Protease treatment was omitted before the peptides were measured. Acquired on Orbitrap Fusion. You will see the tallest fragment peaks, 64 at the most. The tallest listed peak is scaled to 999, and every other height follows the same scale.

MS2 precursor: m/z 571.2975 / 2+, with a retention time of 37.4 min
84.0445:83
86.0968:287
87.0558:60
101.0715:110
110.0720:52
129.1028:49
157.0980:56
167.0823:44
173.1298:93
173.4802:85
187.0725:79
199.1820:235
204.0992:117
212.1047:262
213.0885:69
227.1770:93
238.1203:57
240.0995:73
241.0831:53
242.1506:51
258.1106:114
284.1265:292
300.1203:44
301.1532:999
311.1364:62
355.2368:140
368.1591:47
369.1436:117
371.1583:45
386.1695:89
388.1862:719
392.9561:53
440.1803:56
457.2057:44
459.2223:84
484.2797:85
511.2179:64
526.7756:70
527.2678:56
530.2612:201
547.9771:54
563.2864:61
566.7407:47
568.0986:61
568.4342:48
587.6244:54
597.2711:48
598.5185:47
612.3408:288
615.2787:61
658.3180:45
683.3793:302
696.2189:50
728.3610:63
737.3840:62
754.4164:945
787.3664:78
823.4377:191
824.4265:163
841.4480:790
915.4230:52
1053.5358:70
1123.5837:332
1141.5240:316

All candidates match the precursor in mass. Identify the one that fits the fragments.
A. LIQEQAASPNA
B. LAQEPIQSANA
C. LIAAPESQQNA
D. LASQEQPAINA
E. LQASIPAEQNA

Option A.

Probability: 0.99
Fragment matches: 204.10 = y2; 301.15 = y3; 388.19 = y4; 459.22 = y5; 530.26 = y6; 658.32 = y7; 787.37 = y8; 915.42 = y9; 227.18 = b2; 355.24 = b3; 484.28 = b4; 612.34 = b5; 683.38 = b6; 754.42 = b7; 841.45 = b8; 187.07 = y2-NH3; 284.13 = y3-NH3; 371.16 = y4-NH3; 737.38 = b7-NH3; 823.44 = b8-H2O; 824.43 = b8-NH3; 199.18 = a2; 212.10 = PN internal; 240.10 = QE-H2O internal; 242.15 = IQ internal; 258.11 = QE internal; 368.16 = QEQ-H2O internal; 386.17 = QEQ internal; 457.21 = QEQA internal; 84.04 = immonium E-H2O; 86.10 = immonium L/I; 87.06 = immonium N; 101.07 = immonium Q